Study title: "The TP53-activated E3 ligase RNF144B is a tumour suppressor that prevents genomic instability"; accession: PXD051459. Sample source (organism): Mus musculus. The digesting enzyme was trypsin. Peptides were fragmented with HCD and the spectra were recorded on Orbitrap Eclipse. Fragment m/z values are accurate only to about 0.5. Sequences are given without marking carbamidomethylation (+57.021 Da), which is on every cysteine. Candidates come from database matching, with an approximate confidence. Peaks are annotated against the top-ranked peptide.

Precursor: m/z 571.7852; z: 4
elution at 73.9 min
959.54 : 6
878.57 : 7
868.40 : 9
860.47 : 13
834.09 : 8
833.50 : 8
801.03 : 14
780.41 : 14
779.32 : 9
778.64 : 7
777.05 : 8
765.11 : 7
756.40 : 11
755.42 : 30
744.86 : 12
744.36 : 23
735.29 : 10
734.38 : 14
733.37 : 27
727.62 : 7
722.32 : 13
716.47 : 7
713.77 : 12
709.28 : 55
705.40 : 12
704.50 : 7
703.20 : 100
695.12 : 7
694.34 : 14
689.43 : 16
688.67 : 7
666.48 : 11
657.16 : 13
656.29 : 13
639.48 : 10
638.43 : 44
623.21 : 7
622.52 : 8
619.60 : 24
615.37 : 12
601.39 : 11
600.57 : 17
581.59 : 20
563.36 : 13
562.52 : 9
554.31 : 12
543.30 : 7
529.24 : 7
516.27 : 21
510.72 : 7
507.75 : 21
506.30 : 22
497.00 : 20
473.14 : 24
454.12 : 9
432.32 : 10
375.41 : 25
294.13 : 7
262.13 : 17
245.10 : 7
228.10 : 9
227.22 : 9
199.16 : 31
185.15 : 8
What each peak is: 262.13: y_2, 506.30: y_4, 733.37: y_6, 562.52: y_9++, 722.32: y_12++, 705.40: b_7, 507.75: b_10++, 581.59: b_11++, 638.43: b_12++, 703.20: b_13++, 833.50: b_15++, 245.10: y_2-NH3, 716.47: y_6-NH3, 734.38: y_6 iso1
Assignment: LGNHGLIHGDFNEFNLMLDK - 0.99
Elemental formula: C102H154N28O30S
Theoretical neutral mass: 2283.1106 Da
Precursor error: +0.5 ppm
Bonds covered: 10 of 19
Protein: Serine/threonine-protein kinase RIO2 (Riok2, Q9CQS5)
Protein's organism: Mus musculus
Precursor neutral mass: 2283.112 Da
Residues whose order the peaks leave open: L1-I7, G9-D10, M17-L18, D19-K20